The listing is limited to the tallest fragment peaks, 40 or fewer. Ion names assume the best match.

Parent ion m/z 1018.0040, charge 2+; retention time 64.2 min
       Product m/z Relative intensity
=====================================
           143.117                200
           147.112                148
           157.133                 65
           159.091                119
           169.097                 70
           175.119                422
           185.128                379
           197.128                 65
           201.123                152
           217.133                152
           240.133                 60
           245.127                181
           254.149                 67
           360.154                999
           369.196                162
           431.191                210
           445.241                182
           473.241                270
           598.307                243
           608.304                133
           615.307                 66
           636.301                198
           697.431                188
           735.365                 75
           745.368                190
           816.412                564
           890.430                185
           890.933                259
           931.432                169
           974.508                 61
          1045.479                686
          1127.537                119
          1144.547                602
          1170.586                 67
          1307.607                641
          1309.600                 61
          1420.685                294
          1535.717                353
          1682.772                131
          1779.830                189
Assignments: 157.13 (a2) | 169.10 (internal AP) | 175.12 (y1) | 185.13 (b2) | 217.13 (internal PF-CO) | 240.13 (internal AAP) | 245.13 (internal PF) | 360.15 (internal PFD) | 369.20 (y2) | 431.19 (internal APFD) | 473.24 (internal PFDL) | 598.31 (y5) | 615.31 (b6) | 636.30 (internal PFDLY) | 735.37 (internal PFDLYV) | 745.37 (y6) | 816.41 (y7) | 890.43 (y15^2) | 890.93 (y15^2 isotope) | 931.43 (y8) | 1045.48 (y9) | 1127.54 (y10-NH3) | 1144.55 (y10) | 1307.61 (y11) | 1420.69 (y12) | 1535.72 (y13) | 1682.77 (y14) | 1779.83 (y15)
Top hit: LAAPFDLYVNDAFGTAH(cam)R
How sure: 90%
Modifications: carbamidomethylation on H17
Chemical formula: C93H135N25O27
Mass error: -1.2 ppm
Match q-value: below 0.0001
From protein: Phosphoglycerate kinase (PGK1, Q9M7P7)
Taxon: Phaeodactylum tricornutum
Precursor neutral mass: 2033.993 Da
Residues the ladder does not order: L1-A2, G14-A16

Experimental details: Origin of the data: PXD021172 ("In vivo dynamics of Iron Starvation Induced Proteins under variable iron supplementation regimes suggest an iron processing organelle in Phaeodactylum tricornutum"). Source organism: Phaeodactylum tricornutum. The sample: material: cells. Proteins were subjected to digestion with trypsin. Instrument | Q Exactive Plus.